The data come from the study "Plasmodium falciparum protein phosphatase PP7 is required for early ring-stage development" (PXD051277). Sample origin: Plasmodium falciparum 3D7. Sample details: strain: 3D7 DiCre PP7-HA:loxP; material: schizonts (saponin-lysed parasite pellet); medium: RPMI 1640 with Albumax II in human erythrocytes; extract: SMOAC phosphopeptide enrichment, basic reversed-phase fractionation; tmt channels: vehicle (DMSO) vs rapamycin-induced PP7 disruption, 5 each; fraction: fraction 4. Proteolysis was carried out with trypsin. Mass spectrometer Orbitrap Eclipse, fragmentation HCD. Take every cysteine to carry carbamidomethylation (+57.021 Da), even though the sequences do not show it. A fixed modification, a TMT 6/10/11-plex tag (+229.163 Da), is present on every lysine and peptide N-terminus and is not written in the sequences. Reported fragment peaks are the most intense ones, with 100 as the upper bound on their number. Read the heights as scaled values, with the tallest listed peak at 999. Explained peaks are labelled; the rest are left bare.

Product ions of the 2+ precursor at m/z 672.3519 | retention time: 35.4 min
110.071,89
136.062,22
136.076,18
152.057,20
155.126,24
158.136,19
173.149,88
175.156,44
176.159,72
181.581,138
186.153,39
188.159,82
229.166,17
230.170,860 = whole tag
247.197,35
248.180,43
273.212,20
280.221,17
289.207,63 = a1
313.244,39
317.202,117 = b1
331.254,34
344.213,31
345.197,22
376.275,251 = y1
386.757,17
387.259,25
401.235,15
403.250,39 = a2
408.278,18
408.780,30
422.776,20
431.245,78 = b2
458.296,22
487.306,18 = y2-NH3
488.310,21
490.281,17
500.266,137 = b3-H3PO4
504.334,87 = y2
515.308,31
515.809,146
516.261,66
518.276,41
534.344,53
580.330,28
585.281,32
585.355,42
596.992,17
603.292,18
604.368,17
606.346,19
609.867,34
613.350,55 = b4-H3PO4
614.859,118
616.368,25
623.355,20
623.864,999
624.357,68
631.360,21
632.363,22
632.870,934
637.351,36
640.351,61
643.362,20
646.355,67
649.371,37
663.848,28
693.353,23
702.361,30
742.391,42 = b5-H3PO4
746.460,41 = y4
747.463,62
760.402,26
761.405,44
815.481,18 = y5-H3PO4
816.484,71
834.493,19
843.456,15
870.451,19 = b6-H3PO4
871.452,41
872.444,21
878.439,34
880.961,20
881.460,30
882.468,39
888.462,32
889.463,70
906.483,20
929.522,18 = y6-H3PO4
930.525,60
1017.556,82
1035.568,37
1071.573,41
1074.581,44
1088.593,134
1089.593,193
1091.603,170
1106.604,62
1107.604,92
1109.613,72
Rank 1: SNS(ph)IEQK
Reliability: 90%
Runners-up: none
Chemical formula: C48[13C]8H97N12[15N]2O21P; Theoretical neutral mass: 1342.6899 Da; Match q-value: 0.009; Taxon: Plasmodium falciparum; Observed mass: 1342.689 Da